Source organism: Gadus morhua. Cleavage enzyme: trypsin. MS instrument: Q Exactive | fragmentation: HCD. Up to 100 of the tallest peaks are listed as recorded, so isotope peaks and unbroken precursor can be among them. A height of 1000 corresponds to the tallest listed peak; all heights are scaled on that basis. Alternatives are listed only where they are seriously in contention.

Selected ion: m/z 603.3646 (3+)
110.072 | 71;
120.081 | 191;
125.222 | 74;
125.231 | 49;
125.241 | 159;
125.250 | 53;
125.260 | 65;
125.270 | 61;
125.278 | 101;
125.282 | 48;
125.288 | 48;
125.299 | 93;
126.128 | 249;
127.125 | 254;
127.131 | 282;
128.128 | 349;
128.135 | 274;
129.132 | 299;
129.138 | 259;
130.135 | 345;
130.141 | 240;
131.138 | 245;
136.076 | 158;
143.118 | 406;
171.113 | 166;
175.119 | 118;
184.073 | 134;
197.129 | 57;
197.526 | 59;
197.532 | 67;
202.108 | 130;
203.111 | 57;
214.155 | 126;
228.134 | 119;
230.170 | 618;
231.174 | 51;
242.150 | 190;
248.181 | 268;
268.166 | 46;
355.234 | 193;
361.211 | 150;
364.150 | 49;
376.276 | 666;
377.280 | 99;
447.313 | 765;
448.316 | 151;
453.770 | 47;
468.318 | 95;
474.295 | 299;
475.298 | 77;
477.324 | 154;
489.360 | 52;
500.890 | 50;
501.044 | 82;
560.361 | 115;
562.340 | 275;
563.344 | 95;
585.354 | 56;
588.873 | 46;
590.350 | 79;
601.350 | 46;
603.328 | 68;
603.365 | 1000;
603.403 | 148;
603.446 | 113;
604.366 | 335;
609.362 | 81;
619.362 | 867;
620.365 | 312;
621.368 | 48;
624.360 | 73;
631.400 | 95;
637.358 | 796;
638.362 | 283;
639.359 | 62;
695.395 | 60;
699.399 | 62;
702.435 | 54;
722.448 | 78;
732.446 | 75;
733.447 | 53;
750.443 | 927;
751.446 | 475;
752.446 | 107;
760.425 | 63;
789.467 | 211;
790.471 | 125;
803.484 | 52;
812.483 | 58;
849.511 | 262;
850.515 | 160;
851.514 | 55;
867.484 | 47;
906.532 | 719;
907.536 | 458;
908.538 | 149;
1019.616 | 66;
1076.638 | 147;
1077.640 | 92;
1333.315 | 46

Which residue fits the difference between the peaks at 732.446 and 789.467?
Delta = 57.021; match: glycine (G) (residue mass 57.021).

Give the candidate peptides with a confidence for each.
[TMT6plex]-MLYLVGLGLGDAK[TMT6plex]
Confidence: very high
Not ruled out: none found

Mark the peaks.
tag reporter = 126.128, tag reporter = 127.125, tag reporter = 127.131, tag reporter = 128.128, tag reporter = 128.135, tag reporter = 129.132, tag reporter = 129.138, tag reporter = 130.135, tag reporter = 130.141, tag reporter = 131.138, Y immonium = 136.076, internal GL-CO = 143.118, internal GL = 171.113, internal GLG = 228.134, whole tag = 230.170, whole tag 13C = 231.174, b1 = 361.211, y1 = 376.276, y1 13C = 377.280, y2 = 447.313, y2 13C = 448.316, b2 = 474.295, b2 13C = 475.298, y3 = 562.340, y3 13C = 563.344, y4-H2O = 601.350, precursor^3 = 603.365, a3 = 609.362, y4 = 619.362, y4 13C = 620.365, y4 13C2 = 621.368, b3 = 637.358, b3 13C = 638.362, a4 = 722.448, y5 = 732.446, y5 13C = 733.447, b4 = 750.443, b4 13C = 751.446, b4 13C2 = 752.446, y6 = 789.467, y6 13C = 790.471, b5 = 849.511, b5 13C = 850.515, b5 13C2 = 851.514, b6 = 906.532, b6 13C = 907.536, b6 13C2 = 908.538, b7 = 1019.616, b8 = 1076.638, b8 13C = 1077.640